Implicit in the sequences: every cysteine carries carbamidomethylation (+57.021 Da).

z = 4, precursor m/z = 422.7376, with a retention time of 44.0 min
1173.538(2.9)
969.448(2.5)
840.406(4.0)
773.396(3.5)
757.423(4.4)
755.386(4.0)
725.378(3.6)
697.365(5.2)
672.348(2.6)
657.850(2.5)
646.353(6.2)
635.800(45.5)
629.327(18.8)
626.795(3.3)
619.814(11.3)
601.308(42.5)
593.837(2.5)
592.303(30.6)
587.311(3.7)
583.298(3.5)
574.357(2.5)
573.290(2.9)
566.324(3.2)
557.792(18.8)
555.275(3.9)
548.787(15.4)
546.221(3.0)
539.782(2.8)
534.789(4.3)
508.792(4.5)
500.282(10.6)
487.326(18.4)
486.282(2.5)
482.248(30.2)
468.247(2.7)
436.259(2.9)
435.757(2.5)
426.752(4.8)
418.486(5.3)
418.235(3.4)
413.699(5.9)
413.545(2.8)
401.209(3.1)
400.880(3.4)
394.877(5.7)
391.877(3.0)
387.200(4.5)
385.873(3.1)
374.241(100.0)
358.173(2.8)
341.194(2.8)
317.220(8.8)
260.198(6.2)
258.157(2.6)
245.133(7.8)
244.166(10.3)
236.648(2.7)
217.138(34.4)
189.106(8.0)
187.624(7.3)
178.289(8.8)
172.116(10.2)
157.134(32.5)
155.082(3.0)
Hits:
* TRELEKLEN(+0.98)SLGGIK, 95%
Mods: deamidation on N9
Elemental formula: C72H126N20O26
Calculated mass: 1686.9152 Da
Precursor error: +3.6 ppm
Share of listed intensity explained: 52%
Organism: Escherichia coli
Observed mass: 1686.921 Da
Residues whose order the peaks leave open: T1-R2, E8-N9, I14-K15
Annotated peaks: y4++ at 187.624 | y5++ at 244.166 | b2+ at 258.157 | y2+ at 260.198 | y3+ at 317.220 | y4+ at 374.241 | b3+ at 387.200 | b10+++ at 401.209 | precursor-H2O++++ at 418.235 | precursor-H2O++++ M+1 at 418.486 | b7-H2O++ at 426.752 | b7++ at 435.757 | y5+ at 487.326 | b4+ at 500.282 | b9-H2O++ at 548.787 | b9++ at 557.792 | y6+ at 574.357 | b10-H2O++ at 592.303 | b10++ at 601.308 | b5+ at 629.327 | b11++ at 657.850 | b6+ at 757.423

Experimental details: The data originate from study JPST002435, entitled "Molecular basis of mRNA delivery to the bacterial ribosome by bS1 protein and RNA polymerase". Sample species: Escherichia coli. The study examines how the 30S ribosomal subunit is recruited to mRNAs by ribosomal protein bS1 and RNA polymerase, combining cryo-EM, single-molecule fluorescence and whole-cell cross-linking mass spectrometry. These runs are peptide size-exclusion fractions of one cross-linked E. coli sample enriched by RNA polymerase (RpoB) pull-down, each injected once or twice. Experimental condition: fraction: peptide SEC fraction 10. The peptides come from proteins digested with trypsin. How were the spectra acquired? On Orbitrap Fusion Lumos, using HCD.